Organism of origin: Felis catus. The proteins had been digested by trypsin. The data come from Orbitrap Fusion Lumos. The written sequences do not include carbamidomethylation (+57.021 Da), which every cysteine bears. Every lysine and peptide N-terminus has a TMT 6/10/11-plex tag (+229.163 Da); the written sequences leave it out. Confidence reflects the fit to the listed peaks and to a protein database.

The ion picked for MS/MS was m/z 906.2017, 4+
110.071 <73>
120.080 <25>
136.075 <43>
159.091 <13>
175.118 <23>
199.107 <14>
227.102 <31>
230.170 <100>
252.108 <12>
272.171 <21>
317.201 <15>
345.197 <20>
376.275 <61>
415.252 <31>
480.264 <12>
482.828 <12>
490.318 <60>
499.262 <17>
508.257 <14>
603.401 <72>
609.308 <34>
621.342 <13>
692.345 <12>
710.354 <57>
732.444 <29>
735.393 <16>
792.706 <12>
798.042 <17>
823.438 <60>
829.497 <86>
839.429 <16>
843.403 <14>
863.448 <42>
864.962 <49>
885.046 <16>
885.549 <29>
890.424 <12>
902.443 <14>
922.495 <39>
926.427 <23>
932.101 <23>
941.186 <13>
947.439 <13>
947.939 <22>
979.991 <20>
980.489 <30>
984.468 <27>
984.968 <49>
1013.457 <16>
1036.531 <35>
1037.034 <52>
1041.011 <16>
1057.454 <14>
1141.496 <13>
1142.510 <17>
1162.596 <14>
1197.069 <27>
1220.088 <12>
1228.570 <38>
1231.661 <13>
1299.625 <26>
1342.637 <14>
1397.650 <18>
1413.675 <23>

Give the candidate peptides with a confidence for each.
SYETLVDFDNHLDDIRNDWTNPEINK (high)

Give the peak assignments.
110.071 = Imm-H | 120.080 = Imm-F | 136.075 = Imm-Y | 159.091 = Imm-W | 199.107 = int PE-CO | 227.102 = int PE | 230.170 = whole tag | 252.108 = int NH | 317.201 = b1 | 376.275 = y1 | 415.252 = y5++ | 480.264 = b2 | 490.318 = y2 | 499.262 = int DIRN | 603.401 = y3 | 609.308 = b3 | 692.345 = b4-H2O | 710.354 = b4 | 732.444 = y4 | 798.042 = b18+++ | 823.438 = b5 | 829.497 = y5 | 864.962 = y12++ | 947.439 = b14++ | 947.939 = b14++ M+1 | 979.991 = y14++ | 980.489 = y14++ M+1 | 1036.531 = y15++ | 1037.034 = y15++ M+1 | 1299.625 = b9 | 1413.675 = b10